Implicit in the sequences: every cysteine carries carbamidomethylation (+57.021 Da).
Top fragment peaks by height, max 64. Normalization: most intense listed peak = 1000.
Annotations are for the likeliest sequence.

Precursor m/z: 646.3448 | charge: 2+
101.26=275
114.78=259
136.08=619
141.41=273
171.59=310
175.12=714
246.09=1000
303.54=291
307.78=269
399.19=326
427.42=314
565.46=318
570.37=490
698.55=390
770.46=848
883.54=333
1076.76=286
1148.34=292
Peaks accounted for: 175.12 [y1], 570.37 [y5], 770.46 [y7], 883.54 [y8], 246.09 [b2], 136.08 [imm. Y]
Putative peptide: MNYLAEAPVKR
Match confidence: 0.99
Alternatives: none close
Mods: none
Chemical formula: C57H94N16O16S
Protein: AP-4-A phosphorylase (Rv2613c, P9WMK9)
Position in protein: 36-46
Observed mass: 1290.675 Da
Order not fixed by the main ion series: M1-N2, A5-E6, A7-K10

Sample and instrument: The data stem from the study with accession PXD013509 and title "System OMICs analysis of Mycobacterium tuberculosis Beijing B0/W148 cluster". Taxonomy: Mycobacterium tuberculosis. The peptides come from proteins digested with trypsin. Tandem mass spectra were obtained on Q Exactive.